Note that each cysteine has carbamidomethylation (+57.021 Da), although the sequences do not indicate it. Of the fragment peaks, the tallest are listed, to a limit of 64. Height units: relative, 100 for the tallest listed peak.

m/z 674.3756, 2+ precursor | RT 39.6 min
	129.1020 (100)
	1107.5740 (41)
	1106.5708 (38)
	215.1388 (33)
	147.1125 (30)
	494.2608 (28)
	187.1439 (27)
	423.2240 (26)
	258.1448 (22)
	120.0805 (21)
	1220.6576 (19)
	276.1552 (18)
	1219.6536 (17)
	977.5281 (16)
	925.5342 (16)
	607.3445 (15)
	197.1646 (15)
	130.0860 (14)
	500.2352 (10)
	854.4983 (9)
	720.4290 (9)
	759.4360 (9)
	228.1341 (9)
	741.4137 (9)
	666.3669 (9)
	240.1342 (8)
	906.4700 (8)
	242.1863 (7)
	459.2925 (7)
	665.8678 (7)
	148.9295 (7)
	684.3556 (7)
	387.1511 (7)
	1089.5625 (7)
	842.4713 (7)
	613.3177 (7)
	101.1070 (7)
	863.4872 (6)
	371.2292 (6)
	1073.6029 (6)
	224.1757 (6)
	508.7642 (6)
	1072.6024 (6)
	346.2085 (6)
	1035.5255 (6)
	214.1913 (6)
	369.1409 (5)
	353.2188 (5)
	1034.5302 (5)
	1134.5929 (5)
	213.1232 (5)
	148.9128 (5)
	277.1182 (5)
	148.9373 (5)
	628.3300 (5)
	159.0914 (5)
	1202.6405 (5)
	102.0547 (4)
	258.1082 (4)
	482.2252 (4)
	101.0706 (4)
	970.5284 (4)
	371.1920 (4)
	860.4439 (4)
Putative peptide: KIENE[+14.0157]LLAFEK
Confidence in the match: 0.90
Modifications: methylation on E5; Monoisotopic mass: 1346.7446 Da; Mass error: -5.9 ppm; Matched intensity: 73%; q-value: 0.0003; Residues whose order the peaks leave open: none
Assignments:
| m/z | ion |
|---|---|
| 101.1070 | a(1) |
| 102.0547 | imm(E) |
| 120.0805 | imm(F) |
| 129.1020 | y(1)-H2O |
| 130.0860 | y(1)-NH3 |
| 147.1125 | y(1) |
| 214.1913 | a(2) |
| 224.1757 | b(2)-H2O |
| 242.1863 | b(2) |
| 258.1082 | int(NE[+14.0157]) |
| 258.1448 | y(2)-H2O |
| 276.1552 | y(2) |
| 277.1182 | int(FE) |
| 353.2188 | b(3)-H2O |
| 369.1409 | int(ENE[+14.0157]-H2O) |
| 371.1920 | int(NE[+14.0157]L) |
| 371.2292 | b(3) |
| 387.1511 | int(ENE[+14.0157]) |
| 423.2240 | y(3) |
| 494.2608 | y(4) |
| 500.2352 | int(IENE[+14.0157]) |
| 607.3445 | y(5) |
| 628.3300 | b(5) |
| 665.8678 | parent-NH3^2+ |
| 666.3669 | parent-NH3^2+ iso1 |
| 720.4290 | y(6) |
| 741.4137 | b(6) |
| 854.4983 | b(7) |
| 863.4872 | y(7) |
| 925.5342 | b(8) |
| 977.5281 | y(8) |
| 1072.6024 | b(9) |
| 1073.6029 | b(9) iso1 |
| 1106.5708 | y(9) |
| 1107.5740 | y(9) iso1 |
| 1202.6405 | y(10)-NH3 |
| 1219.6536 | y(10) |
| 1220.6576 | y(10) iso1 |

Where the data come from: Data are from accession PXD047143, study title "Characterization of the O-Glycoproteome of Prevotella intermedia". The biological source of the sample is Prevotella intermedia ATCC 25611 = DSM 20706. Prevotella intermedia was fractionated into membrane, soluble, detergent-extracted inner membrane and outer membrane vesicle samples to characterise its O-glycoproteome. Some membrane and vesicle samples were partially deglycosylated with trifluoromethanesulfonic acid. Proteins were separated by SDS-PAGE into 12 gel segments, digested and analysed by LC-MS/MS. Sample conditions: strain: ATCC 25611. Protease used: trypsin. Source instrument: Orbitrap Fusion Lumos.